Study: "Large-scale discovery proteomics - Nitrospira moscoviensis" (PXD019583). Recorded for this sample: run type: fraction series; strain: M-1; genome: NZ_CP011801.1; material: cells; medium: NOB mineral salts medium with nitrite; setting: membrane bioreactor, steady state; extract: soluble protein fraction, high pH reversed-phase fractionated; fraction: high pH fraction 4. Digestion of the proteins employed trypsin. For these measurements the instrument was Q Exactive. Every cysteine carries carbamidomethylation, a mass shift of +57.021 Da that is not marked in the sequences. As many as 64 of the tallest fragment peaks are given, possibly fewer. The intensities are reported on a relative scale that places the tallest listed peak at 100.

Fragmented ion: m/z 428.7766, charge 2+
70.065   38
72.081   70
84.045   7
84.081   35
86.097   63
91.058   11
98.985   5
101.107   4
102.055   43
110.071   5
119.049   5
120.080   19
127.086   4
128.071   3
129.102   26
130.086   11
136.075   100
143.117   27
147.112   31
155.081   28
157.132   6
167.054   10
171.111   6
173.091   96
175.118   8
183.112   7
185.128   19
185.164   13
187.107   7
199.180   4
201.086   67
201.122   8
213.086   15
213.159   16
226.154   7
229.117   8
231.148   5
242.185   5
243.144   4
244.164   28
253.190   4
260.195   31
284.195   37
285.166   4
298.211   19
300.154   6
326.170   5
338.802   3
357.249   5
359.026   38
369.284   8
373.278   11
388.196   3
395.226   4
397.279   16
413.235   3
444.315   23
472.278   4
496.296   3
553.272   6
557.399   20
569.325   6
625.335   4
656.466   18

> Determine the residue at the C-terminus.
K = lysine.

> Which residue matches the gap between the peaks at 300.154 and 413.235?
The observed gap, 113.081, agrees with the residue mass of leucine or isoleucine (L/I), 113.084.

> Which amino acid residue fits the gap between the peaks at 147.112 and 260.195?
Measured gap 113.083 versus residue mass 113.084: a match to leucine or isoleucine (L/I).

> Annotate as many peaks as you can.
mz,ion
72.081,V immonium
84.045,E-H2O immonium
84.081,K-NH3 immonium
86.097,L/I immonium
101.107,K immonium
102.055,E immonium
129.102,y(1)-H2O
130.086,y(1)-NH3
147.112,y(1)
173.091,a(2)
201.086,b(2)
242.185,y(2)-H2O
260.195,y(2)
284.195,int. VIA
298.211,int. IAL
300.154,b(3)
373.278,y(3)
395.226,b(4)-H2O
397.279,int. VIAL
413.235,b(4)
444.315,y(4)
557.399,y(5)
656.466,y(6)

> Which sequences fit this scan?
AEVIALLK
Confidence: confident, 99%
Other candidates: none

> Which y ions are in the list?
y1, y2, y3, y4, y5 and y6.

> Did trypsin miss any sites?
No site was missed.

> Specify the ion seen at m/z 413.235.
m/z 413.235 is assigned as b(4), that is, the first 4 residues (AEVI), charge 1+.